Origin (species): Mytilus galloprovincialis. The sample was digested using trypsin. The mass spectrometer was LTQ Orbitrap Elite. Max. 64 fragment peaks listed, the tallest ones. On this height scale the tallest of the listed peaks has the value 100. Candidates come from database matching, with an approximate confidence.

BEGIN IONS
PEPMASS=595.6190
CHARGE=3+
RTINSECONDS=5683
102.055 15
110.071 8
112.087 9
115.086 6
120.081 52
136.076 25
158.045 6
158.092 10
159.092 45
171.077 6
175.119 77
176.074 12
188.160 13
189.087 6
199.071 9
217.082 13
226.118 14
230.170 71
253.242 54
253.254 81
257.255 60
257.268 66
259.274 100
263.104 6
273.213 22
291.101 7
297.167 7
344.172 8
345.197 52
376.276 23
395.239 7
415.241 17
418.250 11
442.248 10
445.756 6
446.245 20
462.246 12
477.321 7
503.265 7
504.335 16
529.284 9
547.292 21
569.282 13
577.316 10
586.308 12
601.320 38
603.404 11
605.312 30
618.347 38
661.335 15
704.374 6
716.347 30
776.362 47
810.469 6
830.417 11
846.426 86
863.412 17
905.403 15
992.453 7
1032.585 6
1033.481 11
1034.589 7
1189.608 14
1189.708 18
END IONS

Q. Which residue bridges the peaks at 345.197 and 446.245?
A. Delta = 101.048; match: threonine (T) (residue mass 101.048).

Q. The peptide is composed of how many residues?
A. Number of residues: 12.

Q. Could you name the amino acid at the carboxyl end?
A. Arginine [R].

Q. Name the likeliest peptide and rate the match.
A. [TMT6plex]-DTTNDEFDWTRR
Est. probability: 0.99
Runners-up: none

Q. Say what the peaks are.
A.
mz,ion
175.119,y1
618.347,y4
345.197,b1
446.245,b2
547.292,b3
661.335,b4
776.362,b5
905.403,b6
158.092,y1-NH3
415.241,y3-NH3
601.320,y4-NH3
716.347,y5-NH3
863.412,y6-NH3
992.453,y7-NH3
529.284,b3-H2O
418.250,a2
102.055,imm(E)
112.087,imm(R-NH3)
120.081,imm(F)
159.092,imm(W)
230.170,tag ion

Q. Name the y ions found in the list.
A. y1 and y4.

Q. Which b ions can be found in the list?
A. b1, b2, b3, b4, b5 and b6.

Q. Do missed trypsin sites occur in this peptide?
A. Cleavage was missed after R11, for a total of 1.

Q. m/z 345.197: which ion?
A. m/z 345.197: b1, the first residue (D), charge 1+.